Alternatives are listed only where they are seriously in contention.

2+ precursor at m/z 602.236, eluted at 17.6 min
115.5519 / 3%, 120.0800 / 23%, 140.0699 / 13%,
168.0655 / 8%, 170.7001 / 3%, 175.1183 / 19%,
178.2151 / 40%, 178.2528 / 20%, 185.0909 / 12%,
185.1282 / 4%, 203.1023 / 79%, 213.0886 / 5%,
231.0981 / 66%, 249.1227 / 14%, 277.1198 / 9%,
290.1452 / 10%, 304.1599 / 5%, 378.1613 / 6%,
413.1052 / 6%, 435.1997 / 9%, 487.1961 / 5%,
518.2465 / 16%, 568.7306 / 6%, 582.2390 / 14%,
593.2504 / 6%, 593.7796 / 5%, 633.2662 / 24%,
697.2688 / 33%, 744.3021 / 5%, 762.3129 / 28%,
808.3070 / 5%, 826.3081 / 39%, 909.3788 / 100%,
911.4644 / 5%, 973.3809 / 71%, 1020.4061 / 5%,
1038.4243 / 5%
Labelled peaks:
175.1183  y1
304.1599  y2
435.1997  y3
582.2390  y4
697.2688  y5
826.3081  y6
973.3809  y7
487.1961  y7^2+
231.0981  b2
378.1613  b3
633.2662  y5-CH4SO
762.3129  y6-CH4SO
808.3070  y6-H2O
909.3788  y7-CH4SO
1038.4243  y8-CH4SO
213.0886  b2-H2O
203.1023  a2
249.1227  int. EF-CO
277.1198  int. EF
120.0800  imm F
Leading candidate: TEFEDM[Oxidation]MER
Confidence in the match: moderate
Alternatives: TEFEDMM[Oxidation]ER - very low

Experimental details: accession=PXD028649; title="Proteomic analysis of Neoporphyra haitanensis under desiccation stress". Material from Pyropia haitanensis was analysed. The sample: material: thalli; treatment: desiccation to 5% relative water content. Proteins were proteolysed with trypsin. MS2 spectra: HCD, acquired on Orbitrap Fusion Lumos.